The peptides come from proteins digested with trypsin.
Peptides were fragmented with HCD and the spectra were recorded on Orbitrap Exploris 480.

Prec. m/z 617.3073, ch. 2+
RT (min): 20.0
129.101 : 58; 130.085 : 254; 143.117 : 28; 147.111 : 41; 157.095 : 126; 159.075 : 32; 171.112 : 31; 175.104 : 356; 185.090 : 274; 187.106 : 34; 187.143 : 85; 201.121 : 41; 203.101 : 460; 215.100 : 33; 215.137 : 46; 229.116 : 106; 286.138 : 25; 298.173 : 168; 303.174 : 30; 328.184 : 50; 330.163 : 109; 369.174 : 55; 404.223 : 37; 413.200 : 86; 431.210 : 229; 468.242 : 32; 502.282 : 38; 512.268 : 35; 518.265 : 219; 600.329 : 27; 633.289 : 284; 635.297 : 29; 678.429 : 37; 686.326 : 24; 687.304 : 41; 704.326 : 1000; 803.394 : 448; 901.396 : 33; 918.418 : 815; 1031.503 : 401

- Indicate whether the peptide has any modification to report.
  No, nothing to report.

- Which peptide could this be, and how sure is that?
  TTLDVADNTGAR
Confidence: 99%
Other possibilities: none in contention

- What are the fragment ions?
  [(143.117, "int VA-28"), (159.075, "int TG"), (171.112, "int VA"), (175.104, "a2"), (185.090, "b2-18"), (187.106, "int DV-28"), (187.143, "int TL-28"), (201.121, "int LD-28"), (203.101, "b2"), (215.100, "int DV"), (215.137, "int TL"), (229.116, "int LD"), (286.138, "int DVA"), (298.173, "b3-18"), (303.174, "y3"), (328.184, "int LDV"), (330.163, "int TLD"), (404.223, "y4"), (413.200, "b4-18"), (431.210, "b4"), (512.268, "b5-18"), (518.265, "y5"), (633.289, "y6"), (687.304, "y7-17"), (704.326, "y7"), (803.394, "y8"), (901.396, "y9-17"), (918.418, "y9"), (1031.503, "y10")]

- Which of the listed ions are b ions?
  b2 and b4.

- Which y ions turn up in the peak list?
  y3, y4, y5, y6, y7, y8, y9 and y10.

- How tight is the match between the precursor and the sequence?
  The calculated m/z comes out at 617.3071, for an error of +0.3 ppm.

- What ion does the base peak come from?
  That peak, m/z 704.326, is y7: the last 7 residues (ADNTGAR), charge 1+.